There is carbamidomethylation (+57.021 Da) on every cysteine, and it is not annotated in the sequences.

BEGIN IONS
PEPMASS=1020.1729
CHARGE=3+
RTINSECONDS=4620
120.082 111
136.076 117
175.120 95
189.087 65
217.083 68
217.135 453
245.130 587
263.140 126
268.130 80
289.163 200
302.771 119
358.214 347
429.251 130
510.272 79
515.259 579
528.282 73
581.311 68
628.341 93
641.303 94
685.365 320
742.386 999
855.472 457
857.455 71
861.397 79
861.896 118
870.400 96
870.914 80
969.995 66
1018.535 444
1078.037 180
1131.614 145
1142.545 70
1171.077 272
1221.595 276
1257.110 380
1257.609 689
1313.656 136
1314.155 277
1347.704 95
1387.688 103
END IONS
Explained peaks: 175.120 y1 +R, 289.163 y3 +GG, 515.259 y5 +PE, 628.341 y6 +L, 685.365 y7 +G, 742.386 y8 +G, 855.472 y9 +L, 1018.535 y10 +Y, 1131.614 y11 +L, 1347.704 y13 +SE, 969.995 y18^2, 1078.037 y20^2 +SE, 1142.545 y21^2 +E, 1171.077 y22^2 +G, 1221.595 y23^2 +T, 1257.110 y24^2 +A, 1313.656 y25^2 +L, 189.087 b2 +ST, 268.130 b3-H2O, 528.282 b5-H2O, 217.083 int. ES, 217.135 int. PF-CO, 245.130 int. PF, 358.214 int. PFL, 429.251 int. PFLA, 120.082 imm F, 136.076 imm Y, 1257.609 y24^2 iso1, 1314.155 y25^2 iso1
Assignment: STPFLATGESEVLDLESELYLGGLPEGGR + a sodium ion in place of a proton (+21.982 Da) (site open) 0.90
Observed mass: 3057.497 Da

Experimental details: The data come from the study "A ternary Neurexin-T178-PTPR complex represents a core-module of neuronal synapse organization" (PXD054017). The study covers Mus musculus and Rattus norvegicus. Digestion enzyme: trypsin. Fragmentation: HCD.